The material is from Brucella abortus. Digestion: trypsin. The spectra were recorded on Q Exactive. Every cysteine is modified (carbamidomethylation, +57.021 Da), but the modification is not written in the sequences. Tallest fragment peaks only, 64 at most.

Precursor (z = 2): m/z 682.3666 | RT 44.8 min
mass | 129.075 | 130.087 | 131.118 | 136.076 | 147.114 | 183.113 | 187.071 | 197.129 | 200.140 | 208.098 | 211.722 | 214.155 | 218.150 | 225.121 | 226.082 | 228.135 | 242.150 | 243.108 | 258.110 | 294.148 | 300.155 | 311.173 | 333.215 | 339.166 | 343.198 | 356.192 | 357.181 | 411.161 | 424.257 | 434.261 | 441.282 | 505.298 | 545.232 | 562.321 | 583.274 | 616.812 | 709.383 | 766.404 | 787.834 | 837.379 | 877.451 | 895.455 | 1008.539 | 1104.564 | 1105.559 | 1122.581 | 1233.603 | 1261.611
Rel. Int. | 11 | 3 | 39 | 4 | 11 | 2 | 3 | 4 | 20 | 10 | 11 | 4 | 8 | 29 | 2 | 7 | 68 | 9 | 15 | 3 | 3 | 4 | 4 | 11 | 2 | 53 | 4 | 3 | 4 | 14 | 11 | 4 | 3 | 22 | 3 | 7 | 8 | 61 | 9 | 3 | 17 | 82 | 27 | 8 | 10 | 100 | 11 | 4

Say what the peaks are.
y1-NH3 130.087
y1 147.114
int(EG) 187.071
int(NI-CO) 200.140
a2 214.155
b2-NH3 225.121
int(NI) 228.135
b2 242.150
int(QN) 243.108
int(IEG) 300.155
y3 333.215
b3-NH3 339.166
b3 356.192
y4 434.261
y5 505.298
y6 562.321
y12-H2O(2+) 616.812
y7 709.383
y8 766.404
y9-H2O 877.451
y9 895.455
y10 1008.539
y11-H2O 1104.564
y11-NH3 1105.559
y11 1122.581
y12-NH3 1233.603

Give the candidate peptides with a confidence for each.
LQNIEGFGATSVK, 0.99

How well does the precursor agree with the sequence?
The error is +3.2 ppm relative to the theoretical m/z of 682.3644.

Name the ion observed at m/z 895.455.
The peak at m/z 895.455 belongs to y9, i.e. the last 9 residues (EGFGATSVK), charge 1+.